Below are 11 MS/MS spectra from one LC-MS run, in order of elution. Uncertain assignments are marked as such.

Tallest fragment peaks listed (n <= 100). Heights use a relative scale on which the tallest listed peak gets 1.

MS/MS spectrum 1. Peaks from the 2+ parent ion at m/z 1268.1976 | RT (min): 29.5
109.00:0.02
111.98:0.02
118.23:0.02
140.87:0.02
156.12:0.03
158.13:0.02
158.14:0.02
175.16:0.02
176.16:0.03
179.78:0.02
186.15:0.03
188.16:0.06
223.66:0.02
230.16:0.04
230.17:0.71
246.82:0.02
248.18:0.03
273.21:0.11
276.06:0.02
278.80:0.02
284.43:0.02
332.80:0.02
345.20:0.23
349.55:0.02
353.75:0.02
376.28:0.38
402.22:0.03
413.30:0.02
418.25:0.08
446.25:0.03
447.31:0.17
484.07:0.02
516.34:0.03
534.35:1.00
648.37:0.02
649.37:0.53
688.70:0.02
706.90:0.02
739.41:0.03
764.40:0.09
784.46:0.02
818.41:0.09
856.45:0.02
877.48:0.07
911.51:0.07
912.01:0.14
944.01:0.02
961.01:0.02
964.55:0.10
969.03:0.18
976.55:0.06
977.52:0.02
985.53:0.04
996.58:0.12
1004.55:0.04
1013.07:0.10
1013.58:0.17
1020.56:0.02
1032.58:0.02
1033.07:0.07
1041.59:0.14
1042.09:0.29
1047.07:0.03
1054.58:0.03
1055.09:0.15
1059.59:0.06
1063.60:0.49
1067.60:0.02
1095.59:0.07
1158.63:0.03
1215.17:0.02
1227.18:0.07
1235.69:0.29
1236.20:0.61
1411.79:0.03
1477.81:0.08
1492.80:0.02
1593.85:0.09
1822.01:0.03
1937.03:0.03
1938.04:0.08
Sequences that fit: {"[TMT6plex]-DTPPK[TMT6plex]REEM[Oxidation]VLDDSAK[TMT6plex] isolated at M+1": "confident, 98%"}
Theoretical neutral mass: 2533.3666 Da | Source protein: Sarcoplasmic/endoplasmic reticulum calcium ATPase 1 (Atp2a1, Q8R429)
Labelled peaks:
534.35  y3
230.17  cleaved tag
1236.20  parent-CH4SO++ 13C
649.37  y4
1063.60  y15-CH4SO++
376.28  y1
1235.69  parent-CH4SO++
345.20  b1
447.31  y2
764.40  y5
418.25  a2
1938.04  b13-CH4SO 13C
1095.59  y15++
877.48  y6
1059.59  y8-CH4SO
976.55  y7
446.25  b2
1937.03  b13-CH4SO
516.34  y3-H2O
1822.01  b12-CH4SO
1411.79  b8

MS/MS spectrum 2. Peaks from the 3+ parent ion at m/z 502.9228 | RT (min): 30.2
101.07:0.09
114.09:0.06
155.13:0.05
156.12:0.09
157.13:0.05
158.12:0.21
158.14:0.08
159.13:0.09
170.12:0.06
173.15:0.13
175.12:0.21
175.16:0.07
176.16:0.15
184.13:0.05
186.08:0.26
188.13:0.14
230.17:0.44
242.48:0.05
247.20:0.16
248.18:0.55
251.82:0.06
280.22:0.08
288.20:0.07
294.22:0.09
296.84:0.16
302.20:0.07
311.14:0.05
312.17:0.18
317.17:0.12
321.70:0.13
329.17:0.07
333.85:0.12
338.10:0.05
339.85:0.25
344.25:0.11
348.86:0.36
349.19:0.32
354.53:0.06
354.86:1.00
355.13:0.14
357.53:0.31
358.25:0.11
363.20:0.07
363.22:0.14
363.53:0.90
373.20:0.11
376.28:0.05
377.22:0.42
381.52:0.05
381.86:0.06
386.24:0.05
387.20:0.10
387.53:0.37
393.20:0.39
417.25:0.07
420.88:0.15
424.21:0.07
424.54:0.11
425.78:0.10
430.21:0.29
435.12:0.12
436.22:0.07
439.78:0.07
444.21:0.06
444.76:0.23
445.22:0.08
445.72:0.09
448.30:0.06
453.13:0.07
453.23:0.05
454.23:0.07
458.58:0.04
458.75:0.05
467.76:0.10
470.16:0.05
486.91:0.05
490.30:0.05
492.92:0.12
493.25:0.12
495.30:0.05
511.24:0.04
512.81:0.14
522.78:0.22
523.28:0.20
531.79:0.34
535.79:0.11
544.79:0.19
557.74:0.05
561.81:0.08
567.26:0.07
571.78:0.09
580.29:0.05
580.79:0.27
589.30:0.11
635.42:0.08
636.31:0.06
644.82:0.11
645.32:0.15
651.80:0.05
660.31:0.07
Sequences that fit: {"[TMT6plex]-K[TMT6plex]QYEDQLS and a calcium ion in place of two protons (+37.947 Da), position not fixed by the fragments": "tentative, 40%", "something else": "tentative, 60%"}
Labelled peaks:
230.17  cleaved tag
580.79  b5++
523.28  b4++
645.32  b6++ 13C
644.82  b6++
358.25  b2++
294.22  b1++
101.07  imm Q
571.78  b5-H2O++
439.78  b3++
444.21  y4-H2O

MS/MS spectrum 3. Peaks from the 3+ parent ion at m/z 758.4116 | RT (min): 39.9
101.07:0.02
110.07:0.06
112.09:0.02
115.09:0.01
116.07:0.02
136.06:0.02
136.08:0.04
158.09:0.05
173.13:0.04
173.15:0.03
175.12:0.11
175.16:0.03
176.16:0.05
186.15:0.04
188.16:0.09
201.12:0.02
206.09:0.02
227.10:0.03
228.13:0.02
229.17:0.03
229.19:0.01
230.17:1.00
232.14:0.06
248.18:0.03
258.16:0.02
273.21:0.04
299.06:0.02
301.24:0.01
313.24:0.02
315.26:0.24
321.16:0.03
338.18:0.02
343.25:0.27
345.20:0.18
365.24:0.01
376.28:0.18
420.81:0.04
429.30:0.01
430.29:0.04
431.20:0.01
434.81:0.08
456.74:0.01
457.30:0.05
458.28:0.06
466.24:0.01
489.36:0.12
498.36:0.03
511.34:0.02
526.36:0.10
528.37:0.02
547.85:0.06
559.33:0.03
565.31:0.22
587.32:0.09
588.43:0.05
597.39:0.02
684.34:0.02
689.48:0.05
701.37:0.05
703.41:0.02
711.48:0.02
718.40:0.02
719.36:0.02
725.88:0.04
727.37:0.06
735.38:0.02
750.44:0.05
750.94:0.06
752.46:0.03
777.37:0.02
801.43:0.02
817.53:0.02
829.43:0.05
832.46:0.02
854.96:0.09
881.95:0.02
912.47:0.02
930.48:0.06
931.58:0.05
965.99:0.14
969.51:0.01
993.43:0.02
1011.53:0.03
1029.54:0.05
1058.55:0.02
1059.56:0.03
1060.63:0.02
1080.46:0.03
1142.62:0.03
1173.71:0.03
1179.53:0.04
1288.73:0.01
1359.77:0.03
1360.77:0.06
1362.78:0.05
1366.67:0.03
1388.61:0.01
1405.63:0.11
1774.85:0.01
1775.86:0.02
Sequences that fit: {"[TMT6plex]-LPAK[TMT6plex]PEVSSD[Dehydrated]EDVQYR": "doubtful, 35%", "[TMT6plex]-LPAK[TMT6plex]PEVSSDED[Dehydrated]VQYR": "doubtful, 35%", "[TMT6plex]-LPAK[TMT6plex]PEVSS[Dehydrated]DEDVQYR": "doubtful, 10%", "[TMT6plex]-LPAK[TMT6plex]PEVSSDE[Dehydrated]DVQYR": "doubtful, 5%", "something else": "doubtful, 15%"}
Same sequence; the site is what is uncertain.
Source protein: Trifunctional enzyme subunit alpha, mitochondrial (Hadha, Q8BMS1)
Labelled peaks (best match):
230.17  cleaved tag
343.25  b1
315.26  a1
565.31  y4
965.99  y15++
175.12  y1
1405.63  y12
526.36  internal PAK[TMT6plex]
854.96  b12++
434.81  b4++
547.85  b6++
158.09  y1-NH3
1179.53  y10
136.08  imm Y
1080.46  y9
321.16  y2-NH3
752.46  internal PAK[TMT6plex]PE
101.07  imm Q
993.43  y8
881.95  y13++
511.34  b3
112.09  imm R-NH3
338.18  y2
597.39  b7++
466.24  y3

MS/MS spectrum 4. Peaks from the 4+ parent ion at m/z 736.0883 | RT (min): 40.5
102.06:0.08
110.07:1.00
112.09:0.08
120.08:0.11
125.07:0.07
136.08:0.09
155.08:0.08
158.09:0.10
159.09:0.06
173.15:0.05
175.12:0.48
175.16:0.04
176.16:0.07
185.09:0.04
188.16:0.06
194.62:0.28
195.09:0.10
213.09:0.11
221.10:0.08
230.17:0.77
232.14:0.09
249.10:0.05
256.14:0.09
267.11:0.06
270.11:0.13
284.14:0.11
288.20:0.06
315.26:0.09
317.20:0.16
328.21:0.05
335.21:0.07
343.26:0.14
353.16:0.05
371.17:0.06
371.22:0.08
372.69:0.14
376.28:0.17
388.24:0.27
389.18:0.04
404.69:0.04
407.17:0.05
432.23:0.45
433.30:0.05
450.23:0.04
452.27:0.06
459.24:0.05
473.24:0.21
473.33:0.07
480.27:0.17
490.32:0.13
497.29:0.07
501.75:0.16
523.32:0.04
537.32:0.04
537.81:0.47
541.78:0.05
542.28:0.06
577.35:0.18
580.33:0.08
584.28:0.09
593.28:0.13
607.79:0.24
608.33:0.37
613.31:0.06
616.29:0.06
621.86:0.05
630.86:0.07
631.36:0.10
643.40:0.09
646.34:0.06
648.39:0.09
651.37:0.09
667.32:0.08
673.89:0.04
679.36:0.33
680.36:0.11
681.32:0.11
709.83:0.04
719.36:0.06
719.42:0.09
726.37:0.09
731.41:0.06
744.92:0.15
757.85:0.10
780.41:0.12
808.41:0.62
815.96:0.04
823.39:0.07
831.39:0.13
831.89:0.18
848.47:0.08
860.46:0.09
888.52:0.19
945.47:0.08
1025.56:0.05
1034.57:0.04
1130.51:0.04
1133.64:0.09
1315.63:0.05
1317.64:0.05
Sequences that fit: {"[TMT6plex]-SYQAEHGPDFPWSVGEDM[Oxidation]SADGRR isolated at M+2": "fairly confident, 95%"}
Theoretical neutral mass: 2938.3143 Da | Source protein: Phosphatidylserine lipase ABHD16A (Abhd16a, Q9Z1Q2)
Labelled peaks:
110.07  imm H
230.17  cleaved tag
808.41  b5
175.12  y1
608.33  b3
679.36  b4
194.62  y3++
388.24  y3
607.79  b9++
473.24  b6++
480.27  b2
317.20  b1
501.75  b7++
372.69  y7-CH4SO++
270.11  internal GPD
780.41  a5
120.08  imm F
681.32  b10++
158.09  y1-NH3
651.37  a4
136.08  imm Y
112.09  imm R-NH3
371.22  y3-NH3
945.47  b6
102.06  imm E
580.33  a3
452.27  a2
371.17  internal PWS
159.09  imm W
407.17  internal HGPD
353.16  internal PWS-H2O
404.69  y7++

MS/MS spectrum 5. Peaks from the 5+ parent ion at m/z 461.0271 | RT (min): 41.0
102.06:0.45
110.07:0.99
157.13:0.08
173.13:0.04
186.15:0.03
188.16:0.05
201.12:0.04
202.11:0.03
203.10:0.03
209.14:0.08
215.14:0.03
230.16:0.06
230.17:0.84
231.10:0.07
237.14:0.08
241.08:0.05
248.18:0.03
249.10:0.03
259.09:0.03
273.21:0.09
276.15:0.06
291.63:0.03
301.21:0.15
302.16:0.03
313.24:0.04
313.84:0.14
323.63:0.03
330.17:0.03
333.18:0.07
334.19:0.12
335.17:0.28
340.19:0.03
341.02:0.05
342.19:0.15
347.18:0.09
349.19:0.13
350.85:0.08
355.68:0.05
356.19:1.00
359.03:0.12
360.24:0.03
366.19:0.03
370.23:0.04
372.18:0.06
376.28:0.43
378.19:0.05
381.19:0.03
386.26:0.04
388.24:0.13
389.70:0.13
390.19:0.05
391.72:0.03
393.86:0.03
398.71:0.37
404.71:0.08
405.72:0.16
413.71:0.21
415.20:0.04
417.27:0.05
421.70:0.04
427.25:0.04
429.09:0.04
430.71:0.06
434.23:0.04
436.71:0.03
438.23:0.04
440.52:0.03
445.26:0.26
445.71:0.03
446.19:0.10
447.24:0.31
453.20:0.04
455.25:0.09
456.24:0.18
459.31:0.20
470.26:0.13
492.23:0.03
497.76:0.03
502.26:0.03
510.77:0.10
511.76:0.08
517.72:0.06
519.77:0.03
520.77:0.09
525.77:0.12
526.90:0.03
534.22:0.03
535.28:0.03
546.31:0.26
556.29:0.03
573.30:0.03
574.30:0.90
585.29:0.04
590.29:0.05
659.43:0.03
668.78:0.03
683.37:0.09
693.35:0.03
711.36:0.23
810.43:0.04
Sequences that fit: {"[TMT6plex]-ASGEHVTEEEIESLM[Oxidation]K[TMT6plex] and a calcium ion in place of two protons (+37.947 Da), position not fixed by the fragments": "fairly confident, 90%"}
Source protein: Troponin C, skeletal muscle (Tnnc2, P20801)
Labelled peaks:
356.19  b5++
110.07  imm H
574.30  b4
230.17  cleaved tag
102.06  imm E
376.28  y1
447.24  b7-H2O++
546.31  a4
445.26  b3
711.36  b5
413.71  y5-CH4SO++
459.31  y2-CH4SO
456.24  b7++
405.72  b6++
301.21  b1
470.26  y6-CH4SO++
388.24  b2
347.18  b5-H2O++
273.21  a1
520.77  b8++
683.37  a5
237.14  internal HV
511.76  b8-H2O++
209.14  internal HV-CO
231.10  internal TE
417.27  a3
241.08  internal EE-H2O
201.12  internal VT
370.23  b2-H2O
810.43  b6
585.29  b9++
173.13  internal VT-CO
427.25  b3-H2O
445.71  y5++
502.26  y6++
360.24  a2
659.43  y4-CH4SO
259.09  internal EE
203.10  internal TE-CO
693.35  b5-H2O
436.71  y5-H2O++
330.17  internal VTE
556.29  b4-H2O

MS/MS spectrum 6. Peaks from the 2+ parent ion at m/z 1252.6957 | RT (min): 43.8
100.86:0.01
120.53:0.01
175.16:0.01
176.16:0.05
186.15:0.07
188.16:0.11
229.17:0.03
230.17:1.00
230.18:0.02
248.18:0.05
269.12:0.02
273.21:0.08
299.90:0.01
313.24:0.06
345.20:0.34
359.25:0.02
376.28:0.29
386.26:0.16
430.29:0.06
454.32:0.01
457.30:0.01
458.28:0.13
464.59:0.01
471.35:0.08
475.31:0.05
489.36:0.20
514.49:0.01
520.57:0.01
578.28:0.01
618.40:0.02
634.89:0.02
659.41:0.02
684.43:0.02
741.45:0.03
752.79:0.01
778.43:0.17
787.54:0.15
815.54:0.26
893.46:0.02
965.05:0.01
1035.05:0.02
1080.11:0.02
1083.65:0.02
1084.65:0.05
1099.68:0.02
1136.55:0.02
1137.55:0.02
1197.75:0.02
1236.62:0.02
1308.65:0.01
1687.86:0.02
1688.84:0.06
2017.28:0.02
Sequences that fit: {"[TMT6plex]-DLK[TMT6plex]PGN[Deamidated]LAVNEDC[Carbamidomethyl]ELK[TMT6plex] isolated at M+1": "leaning, 80%", "something else": "doubtful, 20%"}
Labelled peaks:
230.17  cleaved tag
345.20  b1
376.28  y1
815.54  b3
489.36  y2
778.43  y4
787.54  a3
458.28  b2
471.35  y2-H2O
1688.84  y13
430.29  a2
1084.65  b6
741.45  b10++
1137.55  y7 13C
1136.55  y7
893.46  y5
618.40  y3
1197.75  b7
684.43  b9++
1080.11  y15++
359.25  y1-NH3
634.89  b8++

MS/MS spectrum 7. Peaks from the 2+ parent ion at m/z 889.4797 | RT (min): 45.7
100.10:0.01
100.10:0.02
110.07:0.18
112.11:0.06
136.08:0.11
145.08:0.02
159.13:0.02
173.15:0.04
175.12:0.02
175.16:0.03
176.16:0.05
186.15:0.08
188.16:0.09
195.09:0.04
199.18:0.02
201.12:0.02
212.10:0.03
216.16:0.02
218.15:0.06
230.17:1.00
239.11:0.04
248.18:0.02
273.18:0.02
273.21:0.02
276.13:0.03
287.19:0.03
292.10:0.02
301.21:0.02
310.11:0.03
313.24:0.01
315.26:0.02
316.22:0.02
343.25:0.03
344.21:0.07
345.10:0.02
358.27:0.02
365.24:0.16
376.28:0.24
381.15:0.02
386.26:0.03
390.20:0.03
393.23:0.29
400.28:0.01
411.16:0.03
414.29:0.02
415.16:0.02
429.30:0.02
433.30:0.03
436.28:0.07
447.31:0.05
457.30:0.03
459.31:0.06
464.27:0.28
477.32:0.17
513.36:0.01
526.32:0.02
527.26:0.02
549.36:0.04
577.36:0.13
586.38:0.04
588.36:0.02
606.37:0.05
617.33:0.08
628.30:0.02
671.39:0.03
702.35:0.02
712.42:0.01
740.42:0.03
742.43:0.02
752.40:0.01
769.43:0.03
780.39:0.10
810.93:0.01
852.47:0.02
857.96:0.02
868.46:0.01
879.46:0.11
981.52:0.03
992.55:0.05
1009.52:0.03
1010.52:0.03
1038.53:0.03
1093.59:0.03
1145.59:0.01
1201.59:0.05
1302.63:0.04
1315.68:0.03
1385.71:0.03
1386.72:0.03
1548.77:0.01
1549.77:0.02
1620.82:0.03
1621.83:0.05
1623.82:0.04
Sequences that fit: {"[TMT6plex]-YALYD[Dehydrated]ATYETK[TMT6plex]": "tentative, 55%", "[TMT6plex]-YALYDAT[Dehydrated]YETK[TMT6plex]": "doubtful, 30%"}
Same sequence; the site is what is uncertain.
Labelled peaks (best match):
230.17  cleaved tag
393.23  b1
464.27  b2
376.28  y1
477.32  y2
365.24  a1
577.36  b3
136.08  imm Y
436.28  a2
459.31  y2-H2O
606.37  y3
1201.59  y8
549.36  a3
981.52  a7
1386.72  y10 13C
740.42  b4
1010.52  b7 13C
1038.53  y7
769.43  y4
1385.71  y10
1009.52  b7
358.27  y1-H2O
852.47  y5-H2O
588.36  y3-H2O
712.42  a4

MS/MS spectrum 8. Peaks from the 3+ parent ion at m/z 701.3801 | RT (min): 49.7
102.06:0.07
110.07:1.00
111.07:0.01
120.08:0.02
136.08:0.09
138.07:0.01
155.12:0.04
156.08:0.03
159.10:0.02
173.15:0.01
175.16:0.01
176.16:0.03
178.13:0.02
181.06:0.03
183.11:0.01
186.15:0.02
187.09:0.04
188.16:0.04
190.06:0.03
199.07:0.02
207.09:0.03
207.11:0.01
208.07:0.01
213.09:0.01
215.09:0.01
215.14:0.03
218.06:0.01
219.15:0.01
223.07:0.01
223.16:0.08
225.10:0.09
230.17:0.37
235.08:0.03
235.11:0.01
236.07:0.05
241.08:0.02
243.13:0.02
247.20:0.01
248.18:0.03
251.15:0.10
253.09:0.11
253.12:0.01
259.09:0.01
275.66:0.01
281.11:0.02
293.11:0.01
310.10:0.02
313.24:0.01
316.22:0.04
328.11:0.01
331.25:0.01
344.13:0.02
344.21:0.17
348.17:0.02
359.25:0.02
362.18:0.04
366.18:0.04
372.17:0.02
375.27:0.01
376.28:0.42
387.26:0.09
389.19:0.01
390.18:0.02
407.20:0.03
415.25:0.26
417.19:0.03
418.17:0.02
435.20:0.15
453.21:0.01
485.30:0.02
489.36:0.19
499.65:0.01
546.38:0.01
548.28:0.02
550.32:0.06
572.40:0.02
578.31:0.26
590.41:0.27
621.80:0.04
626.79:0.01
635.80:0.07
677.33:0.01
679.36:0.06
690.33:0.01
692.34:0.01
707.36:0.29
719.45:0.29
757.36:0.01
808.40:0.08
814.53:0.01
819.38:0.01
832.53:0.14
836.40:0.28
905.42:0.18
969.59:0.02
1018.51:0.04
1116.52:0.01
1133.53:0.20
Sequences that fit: {"[TMT6plex]-NAYEES[Dehydrated]LDHLETLK[TMT6plex]": "leaning, 80%", "[TMT6plex]-NAYEESLD[Dehydrated]HLETLK[TMT6plex]": "doubtful, 5%"}
Same sequence; the site is what is uncertain.
Source protein: Myosin-1 (Myh1, Q5SX40)
Labelled peaks (best match):
110.07  imm H
376.28  y1
230.17  cleaved tag
719.45  y4
707.36  b4
836.40  b5
590.41  y3
415.25  b2
578.31  b3
1133.53  b8
489.36  y2
905.42  b6
344.21  b1
435.20  internal S[Dehydrated]LDH
832.53  y5
253.09  internal DH
251.15  internal HL
225.10  internal DH-CO
387.26  a2
136.08  imm Y
808.40  a5
223.16  internal HL-CO
635.80  b9++
102.06  imm E
679.36  a4
550.32  a3
1018.51  b7
366.18  internal LDH
316.22  a1
155.12  internal S[Dehydrated]L-CO
181.06  internal ES[Dehydrated]-H2O
215.14  internal TL
310.10  internal EES[Dehydrated]-H2O
199.07  internal ES[Dehydrated]
243.13  internal LE
241.08  internal EE-H2O
969.59  y6
485.30  y6++
572.40  y3-H2O
359.25  y1-NH3
814.53  y5-H2O
293.11  internal YE
819.38  b5-NH3
259.09  internal EE
626.79  b9-H2O++
235.11  internal AY
328.11  internal EES[Dehydrated]
207.11  internal AY-CO
183.11  internal S[Dehydrated]L
690.33  b4-NH3
692.34  b10++

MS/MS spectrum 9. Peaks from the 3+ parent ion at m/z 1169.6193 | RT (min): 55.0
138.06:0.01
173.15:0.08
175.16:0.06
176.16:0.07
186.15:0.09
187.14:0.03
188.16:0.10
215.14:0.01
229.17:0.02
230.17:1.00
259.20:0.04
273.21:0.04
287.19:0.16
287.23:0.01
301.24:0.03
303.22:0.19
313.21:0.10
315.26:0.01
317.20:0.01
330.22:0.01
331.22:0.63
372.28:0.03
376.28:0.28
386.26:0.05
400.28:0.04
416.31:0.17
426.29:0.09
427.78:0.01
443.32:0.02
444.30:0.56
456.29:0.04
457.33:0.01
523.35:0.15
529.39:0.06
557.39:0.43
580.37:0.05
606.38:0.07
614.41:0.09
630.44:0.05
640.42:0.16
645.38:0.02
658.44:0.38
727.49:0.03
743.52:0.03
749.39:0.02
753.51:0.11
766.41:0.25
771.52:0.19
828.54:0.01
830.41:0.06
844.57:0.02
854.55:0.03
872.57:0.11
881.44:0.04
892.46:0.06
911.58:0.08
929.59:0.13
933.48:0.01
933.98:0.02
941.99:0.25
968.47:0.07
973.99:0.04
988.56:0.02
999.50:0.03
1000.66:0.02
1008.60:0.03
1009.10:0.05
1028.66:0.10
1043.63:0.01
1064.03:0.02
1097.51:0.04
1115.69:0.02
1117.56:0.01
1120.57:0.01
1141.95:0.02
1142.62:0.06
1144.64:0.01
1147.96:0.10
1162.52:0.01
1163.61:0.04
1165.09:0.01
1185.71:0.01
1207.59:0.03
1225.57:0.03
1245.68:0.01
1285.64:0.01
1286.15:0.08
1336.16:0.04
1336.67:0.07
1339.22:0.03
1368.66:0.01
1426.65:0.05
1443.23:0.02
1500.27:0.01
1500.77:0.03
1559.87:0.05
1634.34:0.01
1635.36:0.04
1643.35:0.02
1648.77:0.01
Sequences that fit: {"[TMT6plex]-TILTLTGVSSLEDVK[TMT6plex]SNQESDC[Carbamidomethyl]M[Oxidation]FK[TMT6plex] isolated at M+1": "fairly confident, 90%", "[TMT6plex]-TILTLTGVSSLEDVK[TMT6plex]SN[Deamidated]QESDC[Carbamidomethyl]M[Oxidation]FK[TMT6plex]": "doubtful, 5%"}
A deamidated peptide is hard to tell from a heavier isotope of the unmodified one.
Theoretical neutral mass: 3504.8300 Da | Source protein: Glycerol-3-phosphate phosphatase (Pgp, Q8CHP8)
Labelled peaks (best match):
230.17  cleaved tag
331.22  b1
444.30  b2
557.39  b3
658.44  b4
376.28  y1
766.41  y4-CH4SO
941.99  y12-CH4SO++
303.22  a1
771.52  b5
416.31  a2
640.42  b4-H2O
523.35  y2
929.59  b7
753.51  b5-H2O
872.57  b6
1147.96  parent-CH4SO+++
1028.66  b8
426.29  b2-H2O
911.58  b7-H2O
968.47  y6-CH4SO
606.38  y3-CH4SO
529.39  a3
830.41  y4
1559.87  b13
1426.65  y10-CH4SO
630.44  a4
1009.10  b15++ 13C
881.44  y5-CH4SO
973.99  y12++
1097.51  y7-CH4SO
1163.61  parent-NH3+++
743.52  a5
1225.57  y8-CH4SO
1008.60  b15++
187.14  internal LT-CO
854.55  b6-H2O
844.57  a6
1000.66  a8
1115.69  b9
457.33  internal VK[TMT6plex]
215.14  internal LT

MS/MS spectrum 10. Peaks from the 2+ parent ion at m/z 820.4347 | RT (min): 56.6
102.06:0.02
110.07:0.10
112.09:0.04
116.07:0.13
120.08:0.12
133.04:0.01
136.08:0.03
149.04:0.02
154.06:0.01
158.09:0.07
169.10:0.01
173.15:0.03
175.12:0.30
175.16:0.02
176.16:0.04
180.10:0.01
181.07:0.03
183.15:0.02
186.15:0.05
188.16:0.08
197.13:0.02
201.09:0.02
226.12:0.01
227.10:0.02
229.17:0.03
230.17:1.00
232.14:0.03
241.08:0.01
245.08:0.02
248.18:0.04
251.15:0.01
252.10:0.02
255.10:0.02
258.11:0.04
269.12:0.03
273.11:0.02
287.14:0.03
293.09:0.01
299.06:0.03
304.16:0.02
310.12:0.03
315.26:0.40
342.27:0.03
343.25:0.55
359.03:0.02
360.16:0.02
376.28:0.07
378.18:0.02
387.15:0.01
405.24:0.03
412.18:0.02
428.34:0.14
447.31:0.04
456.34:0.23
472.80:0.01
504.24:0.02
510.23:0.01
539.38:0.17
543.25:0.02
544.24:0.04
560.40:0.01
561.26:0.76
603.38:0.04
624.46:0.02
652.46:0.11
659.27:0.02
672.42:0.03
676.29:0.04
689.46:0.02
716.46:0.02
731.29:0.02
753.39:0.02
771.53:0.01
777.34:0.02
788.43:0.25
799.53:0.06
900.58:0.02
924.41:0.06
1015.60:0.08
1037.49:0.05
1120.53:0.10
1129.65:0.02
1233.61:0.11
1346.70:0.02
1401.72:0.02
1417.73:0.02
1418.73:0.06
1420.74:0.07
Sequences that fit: {"[TMT6plex]-IIM[Oxidation]LFTDGGE[Methyl]ER": "fairly confident, 85%", "something else": "doubtful, 15%"}
Theoretical neutral mass: 1638.8490 Da | Source protein: Voltage-dependent calcium channel subunit alpha-2/delta-1 (Cacna2d1, O08532)
Labelled peaks:
230.17  cleaved tag
561.26  y5
343.25  b1
315.26  a1
175.12  y1
788.43  parent-CH4SO++
456.34  b2
539.38  b3-CH4SO
428.34  a2
120.08  imm F
652.46  b4-CH4SO
1233.61  y11-CH4SO
1120.53  y10-CH4SO
1015.60  b7-CH4SO
158.09  y1-NH3
924.41  y8
799.53  b5-CH4SO
1037.49  y9
544.24  y5-NH3
258.11  internal GGE[Methyl]
676.29  y6
112.09  imm R-NH3
603.38  b3
287.14  y2-NH3
900.58  b6-CH4SO
1129.65  b9-CH4SO
777.34  y7
102.06  imm E
659.27  y6-NH3
543.25  y5-H2O
255.10  internal E[Methyl]E-H2O
304.16  y2
504.24  y4
716.46  b4
273.11  internal E[Methyl]E
201.09  internal GE[Methyl]
387.15  internal GGE[Methyl]E

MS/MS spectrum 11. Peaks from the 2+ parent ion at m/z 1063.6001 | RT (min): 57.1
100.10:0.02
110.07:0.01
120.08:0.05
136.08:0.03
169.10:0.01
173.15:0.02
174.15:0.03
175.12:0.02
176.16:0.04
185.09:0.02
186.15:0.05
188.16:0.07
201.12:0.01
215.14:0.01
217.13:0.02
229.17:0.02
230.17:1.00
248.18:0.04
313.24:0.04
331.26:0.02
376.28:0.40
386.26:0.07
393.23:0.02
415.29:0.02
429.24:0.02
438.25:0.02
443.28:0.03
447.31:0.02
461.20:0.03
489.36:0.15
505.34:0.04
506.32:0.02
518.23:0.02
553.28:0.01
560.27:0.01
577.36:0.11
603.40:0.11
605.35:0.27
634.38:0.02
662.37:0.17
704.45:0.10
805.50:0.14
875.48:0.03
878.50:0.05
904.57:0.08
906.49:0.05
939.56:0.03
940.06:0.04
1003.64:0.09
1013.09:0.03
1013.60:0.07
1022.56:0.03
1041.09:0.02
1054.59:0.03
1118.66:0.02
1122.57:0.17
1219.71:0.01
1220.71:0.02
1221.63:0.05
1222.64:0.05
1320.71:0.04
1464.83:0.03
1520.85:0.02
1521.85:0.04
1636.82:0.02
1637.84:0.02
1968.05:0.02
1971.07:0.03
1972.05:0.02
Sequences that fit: {"[TMT6plex]-FK[Succinyl]GPFTDVVTTNLK[TMT6plex] isolated at M+1": "fairly confident, 90%"}
Theoretical neutral mass: 2124.1873 Da | Source protein: Vesicle-associated membrane protein-associated protein A (Vapa, Q9WV55)
Labelled peaks:
230.17  cleaved tag
376.28  y1
605.35  b2
1122.57  b7
662.37  b3
489.36  y2
805.50  y5
603.40  y3
577.36  a2
704.45  y4
1003.64  y7
904.57  y6
1222.64  b8 13C
120.08  imm F
1221.63  b8
906.49  b5
878.50  a5
1320.71  b9
1521.85  y12 13C
1054.59  parent-NH3++
461.20  internal PFTD
1118.66  y8
1220.71  y9 13C
634.38  a3
1520.85  y12
560.27  internal PFTDV
1219.71  y9
553.28  b7-NH3++
201.12  internal VT

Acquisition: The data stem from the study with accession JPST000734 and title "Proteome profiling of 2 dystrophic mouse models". Derived from Mus musculus. Recorded for this sample: strain: C57BL/6 background; material: tibialis anterior muscle; health: mixed: healthy and Duchenne muscular dystrophy models; time: 16 weeks of age; multiplexed genotypes: wild type, mdx, mdx52 (3 mice each); fraction: IEF fraction 40. The digest was prepared with trypsin. Recorded with HCD fragmentation (instrument: Q Exactive).